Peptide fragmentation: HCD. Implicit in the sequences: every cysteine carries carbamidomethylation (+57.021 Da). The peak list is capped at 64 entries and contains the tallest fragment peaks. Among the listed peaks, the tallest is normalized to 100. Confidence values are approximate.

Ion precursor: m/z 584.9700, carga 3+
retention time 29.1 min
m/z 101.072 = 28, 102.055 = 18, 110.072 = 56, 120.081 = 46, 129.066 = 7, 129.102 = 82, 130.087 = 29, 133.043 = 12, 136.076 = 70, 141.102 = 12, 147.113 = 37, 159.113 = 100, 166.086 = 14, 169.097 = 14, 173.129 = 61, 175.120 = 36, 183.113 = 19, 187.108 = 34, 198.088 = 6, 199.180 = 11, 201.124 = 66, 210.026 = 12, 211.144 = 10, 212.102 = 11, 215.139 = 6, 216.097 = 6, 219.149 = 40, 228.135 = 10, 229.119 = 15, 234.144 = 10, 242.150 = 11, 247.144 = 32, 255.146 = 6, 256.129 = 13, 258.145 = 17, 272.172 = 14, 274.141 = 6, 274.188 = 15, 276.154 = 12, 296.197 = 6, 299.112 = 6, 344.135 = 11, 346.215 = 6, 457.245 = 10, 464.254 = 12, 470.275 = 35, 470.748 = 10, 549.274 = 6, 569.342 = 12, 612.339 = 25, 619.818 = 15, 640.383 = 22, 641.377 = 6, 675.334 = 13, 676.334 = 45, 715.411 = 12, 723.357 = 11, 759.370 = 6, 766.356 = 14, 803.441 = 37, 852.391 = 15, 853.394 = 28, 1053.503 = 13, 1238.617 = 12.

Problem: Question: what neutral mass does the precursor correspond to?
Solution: 1751.888 Da, which is the difference m/z − 1.00728 multiplied by 3.

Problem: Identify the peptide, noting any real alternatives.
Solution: SVSLQSGPGHYAVPTPR
Chance of being right: 0.99
Alternatives: none

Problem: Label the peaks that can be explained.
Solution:
mz,ion
101.072,imm. Q
110.072,imm. H
136.076,imm. Y
159.113,a(2)
169.097,b(2)-H2O
175.120,y(1)
187.108,b(2)
212.102,int. GPG
255.146,y(2)-NH3
256.129,b(3)-H2O
272.172,y(2)
274.141,b(3)
470.275,y(4)
470.748,y(8)++
569.342,y(5)
619.818,y(12)++
640.383,y(6)
675.334,y(13)-NH3++
803.441,y(7)
1238.617,y(12)

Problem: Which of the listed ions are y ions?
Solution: y1, y2, y4, y5, y6, y7, y8 and y12.

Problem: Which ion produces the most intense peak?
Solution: m/z 159.113 is identified as a(2), representing the first 2 residues (SV), charge 1+, minus CO.

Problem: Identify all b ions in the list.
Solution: b2 and b3.